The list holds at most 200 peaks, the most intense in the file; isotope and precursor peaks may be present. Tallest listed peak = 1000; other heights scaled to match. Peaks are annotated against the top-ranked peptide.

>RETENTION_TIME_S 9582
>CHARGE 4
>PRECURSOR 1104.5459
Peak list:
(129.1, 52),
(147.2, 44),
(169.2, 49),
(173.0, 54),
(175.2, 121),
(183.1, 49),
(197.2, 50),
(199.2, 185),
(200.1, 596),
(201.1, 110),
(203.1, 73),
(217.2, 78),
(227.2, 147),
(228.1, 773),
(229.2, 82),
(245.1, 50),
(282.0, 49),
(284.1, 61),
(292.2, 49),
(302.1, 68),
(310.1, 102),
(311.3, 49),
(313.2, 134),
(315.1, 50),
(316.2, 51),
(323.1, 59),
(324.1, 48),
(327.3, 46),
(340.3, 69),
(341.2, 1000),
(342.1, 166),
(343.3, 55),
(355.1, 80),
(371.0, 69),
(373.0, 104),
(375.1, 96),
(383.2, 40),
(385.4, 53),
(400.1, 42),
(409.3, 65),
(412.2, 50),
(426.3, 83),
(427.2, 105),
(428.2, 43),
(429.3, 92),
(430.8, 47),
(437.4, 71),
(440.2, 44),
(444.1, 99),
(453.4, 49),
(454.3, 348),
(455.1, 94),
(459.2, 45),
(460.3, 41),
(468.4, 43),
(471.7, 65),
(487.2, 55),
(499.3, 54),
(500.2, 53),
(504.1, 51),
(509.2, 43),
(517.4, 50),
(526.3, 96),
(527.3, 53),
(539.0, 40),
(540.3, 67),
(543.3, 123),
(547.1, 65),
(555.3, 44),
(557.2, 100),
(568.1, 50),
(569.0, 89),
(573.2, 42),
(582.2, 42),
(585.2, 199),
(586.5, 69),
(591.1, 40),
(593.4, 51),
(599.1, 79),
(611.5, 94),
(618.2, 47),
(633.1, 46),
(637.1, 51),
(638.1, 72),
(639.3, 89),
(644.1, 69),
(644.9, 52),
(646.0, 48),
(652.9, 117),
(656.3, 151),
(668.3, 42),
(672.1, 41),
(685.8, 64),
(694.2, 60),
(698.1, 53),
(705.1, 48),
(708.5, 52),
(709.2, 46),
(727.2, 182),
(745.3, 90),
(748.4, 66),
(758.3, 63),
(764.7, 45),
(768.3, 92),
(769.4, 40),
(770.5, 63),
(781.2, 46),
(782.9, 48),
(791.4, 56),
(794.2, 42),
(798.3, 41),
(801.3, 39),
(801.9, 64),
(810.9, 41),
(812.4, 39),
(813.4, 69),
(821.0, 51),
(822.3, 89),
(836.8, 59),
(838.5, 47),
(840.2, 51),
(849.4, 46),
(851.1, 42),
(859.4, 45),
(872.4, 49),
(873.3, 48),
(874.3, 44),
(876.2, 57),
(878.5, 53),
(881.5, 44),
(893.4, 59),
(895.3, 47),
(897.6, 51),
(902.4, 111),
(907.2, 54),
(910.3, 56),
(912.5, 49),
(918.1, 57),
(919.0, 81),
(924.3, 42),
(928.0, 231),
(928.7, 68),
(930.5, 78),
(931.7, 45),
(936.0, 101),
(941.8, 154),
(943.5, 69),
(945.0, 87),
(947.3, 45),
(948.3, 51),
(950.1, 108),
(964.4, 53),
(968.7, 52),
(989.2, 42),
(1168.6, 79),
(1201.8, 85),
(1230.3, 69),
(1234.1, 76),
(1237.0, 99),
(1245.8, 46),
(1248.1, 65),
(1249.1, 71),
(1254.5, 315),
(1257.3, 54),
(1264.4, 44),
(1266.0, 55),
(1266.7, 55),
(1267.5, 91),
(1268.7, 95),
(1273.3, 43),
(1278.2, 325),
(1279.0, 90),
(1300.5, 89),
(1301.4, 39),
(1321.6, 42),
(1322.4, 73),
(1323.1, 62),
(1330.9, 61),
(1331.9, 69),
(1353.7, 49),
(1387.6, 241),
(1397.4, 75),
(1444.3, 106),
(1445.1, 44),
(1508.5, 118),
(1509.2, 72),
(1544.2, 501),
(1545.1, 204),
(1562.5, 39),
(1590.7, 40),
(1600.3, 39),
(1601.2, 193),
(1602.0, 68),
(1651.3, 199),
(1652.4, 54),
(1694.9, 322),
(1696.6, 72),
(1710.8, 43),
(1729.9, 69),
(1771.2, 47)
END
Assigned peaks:
341.2  b3
228.1  b2
200.1  a2
1544.2  y26²⁺
454.3  b4
1387.6  y23²⁺
585.2  b5
1651.3  y28²⁺
656.3  b6
313.2  a3
1508.5  y25²⁺
310.1  y2
557.2  a5
455.1  b4 M+1
639.3  b6-NH3
1201.8  y20²⁺
426.3  a4
147.2  y1
Interpretation: NILIMAGDEASTIAEIIEEC[Carbamidomethyl]GGLEKIEVLQQHENEDIYK [probable]
Elemental formula: C190H308N48O68S2 | Theoretical neutral mass: 4414.1560 Da | Error: -0.3 ppm | Cleavages seen: 12 of 38 | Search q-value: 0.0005 | Species: Mus musculus | Observed mass: 4414.154 Da | Residues whose order the peaks leave open: N1-I2, G7-S11, T12-I13, E15-I16, I17-E19, C20-I37

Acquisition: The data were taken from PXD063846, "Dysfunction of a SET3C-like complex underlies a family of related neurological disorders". The origin of the sample is Mus musculus. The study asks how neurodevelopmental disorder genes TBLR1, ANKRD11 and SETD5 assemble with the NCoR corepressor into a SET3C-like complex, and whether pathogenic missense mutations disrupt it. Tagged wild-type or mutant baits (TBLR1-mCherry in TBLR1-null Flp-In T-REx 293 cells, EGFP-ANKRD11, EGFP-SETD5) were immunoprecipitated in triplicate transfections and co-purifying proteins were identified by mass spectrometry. Sample conditions: material: cells; treatment: bait: wild-type EGFP-ANKRD11. For digestion, trypsin was used. Fragmentation type: HCD. Fragment masses are of low resolution, good to about 0.5 m/z.